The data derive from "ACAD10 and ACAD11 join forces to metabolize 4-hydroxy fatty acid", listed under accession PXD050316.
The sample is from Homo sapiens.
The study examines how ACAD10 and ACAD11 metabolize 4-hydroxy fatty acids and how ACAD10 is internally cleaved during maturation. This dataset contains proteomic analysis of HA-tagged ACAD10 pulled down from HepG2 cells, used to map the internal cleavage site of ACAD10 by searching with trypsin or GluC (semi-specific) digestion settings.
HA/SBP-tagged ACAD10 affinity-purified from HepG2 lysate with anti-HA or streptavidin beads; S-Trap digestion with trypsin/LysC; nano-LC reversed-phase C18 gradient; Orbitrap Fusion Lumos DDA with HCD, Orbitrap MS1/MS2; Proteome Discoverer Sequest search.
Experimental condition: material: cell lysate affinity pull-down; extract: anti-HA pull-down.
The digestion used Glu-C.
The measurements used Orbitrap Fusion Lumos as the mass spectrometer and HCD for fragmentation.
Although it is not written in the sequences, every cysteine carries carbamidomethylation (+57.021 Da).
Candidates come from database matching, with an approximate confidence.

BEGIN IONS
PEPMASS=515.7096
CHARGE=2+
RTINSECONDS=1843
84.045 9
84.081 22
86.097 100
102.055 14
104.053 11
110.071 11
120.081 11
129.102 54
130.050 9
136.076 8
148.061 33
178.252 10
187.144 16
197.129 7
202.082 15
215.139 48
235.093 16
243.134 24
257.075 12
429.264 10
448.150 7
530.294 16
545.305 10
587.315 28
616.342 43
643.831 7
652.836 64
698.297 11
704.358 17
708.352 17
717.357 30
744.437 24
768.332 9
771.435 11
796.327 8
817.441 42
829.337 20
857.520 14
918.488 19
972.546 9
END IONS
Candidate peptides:
* SNMNDLVSE with a sodium ion in place of a proton (+21.982 Da) (unlocalised), probability 90%
Assigned peaks:
ion	m/z
Imm-E-H2O	84.05
Imm-L/I	86.10
Imm-E	102.06
Imm-M	104.05
y1-H2O	130.05
y1	148.06
b2	202.08
y2	235.09
y6	698.30
a7	768.33
b7	796.33
y7	829.34